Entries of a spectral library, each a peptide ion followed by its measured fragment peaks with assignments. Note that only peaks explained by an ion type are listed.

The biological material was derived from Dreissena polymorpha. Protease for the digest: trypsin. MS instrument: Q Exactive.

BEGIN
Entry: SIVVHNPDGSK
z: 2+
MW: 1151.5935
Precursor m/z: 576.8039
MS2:
84.081,977 imm K-NH3
86.097,786 imm L/I
110.072,2175 imm H
129.102,1277 y(1)-H2O
130.086,335 y(1)-NH3
147.112,1144 y(1)
173.128,9999 a(2)
201.123,8588 b(2)
234.145,605 y(2)
237.134,1344 internal VH
252.109,2120 internal HN
291.166,2612 y(3)
300.191,4128 b(3)
336.200,316 internal VVH
351.175,238 internal VHN
377.677,4052 y(7) 2+
406.191,198 y(4)
427.215,1023 y(8) 2+
450.244,358 internal VVHN
476.744,1009 y(9) 2+
485.237,629 y(5)-H2O
503.245,5248 y(5)
536.316,276 b(5)
599.276,680 y(6)-H2O
600.262,305 y(6)-NH3
617.290,3484 y(6)
650.359,321 b(6)
736.327,204 y(7)-H2O
737.321,216 y(7)-NH3
754.344,3877 y(7)
835.398,215 y(8)-H2O
853.421,2412 y(8)
952.485,1891 y(9)
END
Posterior probability: 0.99

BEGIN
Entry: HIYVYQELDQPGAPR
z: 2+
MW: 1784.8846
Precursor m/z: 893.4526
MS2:
136.076,1236 imm Y
175.119,3235 y(1)
223.155,9999 a(2)
251.150,7411 b(2)
396.204,4428 b(3)-H2O
414.217,2098 b(3)
497.283,1160 y(5)
513.282,911 b(4)
625.343,5864 y(6)
853.442,1053 y(8)
982.506,1182 y(9)
1110.555,876 y(10)
1273.615,4575 y(11)
1372.683,2634 y(12)
1535.757,8622 y(13)
END
Posterior probability: 0.99